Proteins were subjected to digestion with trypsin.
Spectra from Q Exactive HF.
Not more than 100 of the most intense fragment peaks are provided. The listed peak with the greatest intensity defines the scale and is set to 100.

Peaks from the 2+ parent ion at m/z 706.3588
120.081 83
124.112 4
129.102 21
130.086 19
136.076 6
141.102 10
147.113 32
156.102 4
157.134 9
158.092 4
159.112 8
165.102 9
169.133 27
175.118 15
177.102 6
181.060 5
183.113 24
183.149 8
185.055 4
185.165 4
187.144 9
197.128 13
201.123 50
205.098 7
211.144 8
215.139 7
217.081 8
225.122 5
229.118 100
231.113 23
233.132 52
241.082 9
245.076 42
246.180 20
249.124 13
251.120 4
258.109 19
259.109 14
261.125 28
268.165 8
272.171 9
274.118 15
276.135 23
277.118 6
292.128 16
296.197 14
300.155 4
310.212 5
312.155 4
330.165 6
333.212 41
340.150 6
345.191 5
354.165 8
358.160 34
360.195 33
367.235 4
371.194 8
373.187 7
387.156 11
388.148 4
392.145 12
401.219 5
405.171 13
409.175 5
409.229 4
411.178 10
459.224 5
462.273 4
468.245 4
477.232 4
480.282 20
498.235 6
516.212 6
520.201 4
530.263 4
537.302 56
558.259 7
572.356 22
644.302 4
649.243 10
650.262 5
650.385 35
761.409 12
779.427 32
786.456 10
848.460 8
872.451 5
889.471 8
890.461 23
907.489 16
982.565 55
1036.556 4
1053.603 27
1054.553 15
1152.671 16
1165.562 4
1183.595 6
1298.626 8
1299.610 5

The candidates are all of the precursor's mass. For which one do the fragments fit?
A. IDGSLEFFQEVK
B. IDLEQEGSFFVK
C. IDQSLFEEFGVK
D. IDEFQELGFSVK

Candidate D.

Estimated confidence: 0.99
Peaks accounted for: y1 at 147.113 | y2 at 246.180 | y3 at 333.212 | y4 at 480.282 | y5 at 537.302 | y6 at 650.385 | y7 at 779.427 | y8 at 907.489 | y9 at 1054.553 | y10 at 1183.595 | y11 at 1298.626 | b2 at 229.118 | b3 at 358.160 | y1-H2O at 129.102 | y1-NH3 at 130.086 | y4-H2O at 462.273 | y8-H2O at 889.471 | y8-NH3 at 890.461 | b3-H2O at 340.150 | a2 at 201.123 | a3 at 330.165 | GF-CO internal at 177.102 | GF internal at 205.098 | DE-CO internal at 217.081 | DE internal at 245.076 | EF-CO internal at 249.124 | QE internal at 258.109 | EF-H2O internal at 259.109 | GFS-H2O internal at 274.118 | FQ internal at 276.135 | EF internal at 277.118 | GFS internal at 292.128 | ELG internal at 300.155 | QEL internal at 371.194 | DEF internal at 392.145 | DEFQ internal at 520.201 | imm(F) at 120.081
Further peaks fit a co-eluting peptide: M[Oxidation]IVAPVVDVLQGR (2+), giving y1 at 175.118 | b2 at 261.125 | b3 at 360.195 | y9 at 982.565 | b10 at 1053.603 | y11 at 1152.671